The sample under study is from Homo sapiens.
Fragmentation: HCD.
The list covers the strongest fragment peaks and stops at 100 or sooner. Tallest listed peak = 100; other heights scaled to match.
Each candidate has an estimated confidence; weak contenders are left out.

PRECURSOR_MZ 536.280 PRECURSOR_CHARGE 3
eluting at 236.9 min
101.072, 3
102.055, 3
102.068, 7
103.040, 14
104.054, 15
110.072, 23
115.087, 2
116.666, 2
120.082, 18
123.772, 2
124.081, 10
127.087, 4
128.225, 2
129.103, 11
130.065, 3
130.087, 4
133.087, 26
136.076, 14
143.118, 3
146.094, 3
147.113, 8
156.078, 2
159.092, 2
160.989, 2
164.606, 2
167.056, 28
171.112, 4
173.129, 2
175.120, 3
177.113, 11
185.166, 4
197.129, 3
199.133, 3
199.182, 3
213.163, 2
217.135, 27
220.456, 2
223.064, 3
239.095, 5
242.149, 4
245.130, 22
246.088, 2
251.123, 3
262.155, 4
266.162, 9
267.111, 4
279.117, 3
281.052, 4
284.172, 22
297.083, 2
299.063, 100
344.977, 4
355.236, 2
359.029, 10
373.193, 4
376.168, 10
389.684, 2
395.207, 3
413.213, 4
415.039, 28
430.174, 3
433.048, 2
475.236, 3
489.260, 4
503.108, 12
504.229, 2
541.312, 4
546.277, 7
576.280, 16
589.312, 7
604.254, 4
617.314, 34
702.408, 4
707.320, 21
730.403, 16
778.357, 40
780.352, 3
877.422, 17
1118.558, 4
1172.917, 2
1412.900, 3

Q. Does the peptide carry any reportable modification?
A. None.

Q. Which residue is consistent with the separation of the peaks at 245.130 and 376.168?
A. The separation is 131.038, consistent with methionine (M) at residue mass 131.040.

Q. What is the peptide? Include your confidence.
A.
  PFMLGALVAMYEHK 0.99

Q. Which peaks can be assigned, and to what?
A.
147.11	y1
284.17	y2
413.21	y3
576.28	y4
707.32	y5
778.36	y6
389.68	y6^2+
877.42	y7
1118.56	y10
245.13	b2
376.17	b3
489.26	b4
546.28	b5
617.31	b6
730.40	b7
129.10	y1-18
130.09	y1-17
266.16	y2-18
395.21	y3-18
217.14	a2
702.41	a7
143.12	internal-LG-28
171.11	internal-LG
242.15	internal-LGA
251.12	internal-FM-28
267.11	internal-EH
279.12	internal-FM
355.24	internal-LGAL
373.19	internal-MLGA
430.17	internal-YEH
102.06	imm(E)
104.05	imm(M)
110.07	imm(H)
120.08	imm(F)
136.08	imm(Y)

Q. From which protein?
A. Glucose-6-phosphate isomerase (GPI, P06744), residues 484 to 497.